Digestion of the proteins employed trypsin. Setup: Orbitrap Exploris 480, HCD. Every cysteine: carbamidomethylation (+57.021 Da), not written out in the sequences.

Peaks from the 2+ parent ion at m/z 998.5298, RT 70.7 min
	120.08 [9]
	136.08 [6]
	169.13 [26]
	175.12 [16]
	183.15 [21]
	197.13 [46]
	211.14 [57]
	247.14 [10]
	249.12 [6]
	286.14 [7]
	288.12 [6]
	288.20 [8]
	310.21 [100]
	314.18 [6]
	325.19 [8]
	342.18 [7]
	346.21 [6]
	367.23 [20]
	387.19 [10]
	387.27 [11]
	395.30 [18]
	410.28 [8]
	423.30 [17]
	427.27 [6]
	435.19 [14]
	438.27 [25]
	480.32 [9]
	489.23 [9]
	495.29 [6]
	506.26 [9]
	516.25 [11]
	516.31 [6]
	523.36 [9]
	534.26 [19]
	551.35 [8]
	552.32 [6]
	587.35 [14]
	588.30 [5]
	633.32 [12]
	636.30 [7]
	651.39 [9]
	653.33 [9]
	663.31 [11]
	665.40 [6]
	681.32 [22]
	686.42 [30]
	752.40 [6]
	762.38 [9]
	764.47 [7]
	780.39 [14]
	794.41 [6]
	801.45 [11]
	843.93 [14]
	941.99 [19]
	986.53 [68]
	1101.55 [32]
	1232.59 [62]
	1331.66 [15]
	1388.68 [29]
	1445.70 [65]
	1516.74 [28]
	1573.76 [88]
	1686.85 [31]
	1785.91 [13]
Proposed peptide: IPVIGAGGVMDGQDVAEVLR 99%
Modifications: none
Formula: C86H146N24O28S
Theoretical neutral mass: 1995.0459 Da
Mass error: -0.4 ppm
Cleavages seen: 18 of 19
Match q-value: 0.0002
Neutral mass: 1995.045 Da
Stretches of unproven order: G12-Q13
Identified fragments:
310.21  b3
1573.76  y16
986.53  y9
1445.70  y14
1232.59  y11
211.14  b2
197.13  PV internal
1101.55  y10
1686.85  y17
686.42  y6
1388.68  y13
1516.74  y15
169.13  PV-CO internal
438.27  PVIGA internal
183.15  a2
367.23  PVIG internal
941.99  y19++
395.30  a4
423.30  b4
175.12  y1
1331.66  y12
843.93  y17++
587.35  y5
1785.91  y18
801.45  y7
387.27  y3
480.32  b5
523.36  a6
551.35  b6
288.20  y2
286.14  DVA internal
764.47  b9
665.40  b8
495.29  PVIGAG internal
516.31  y4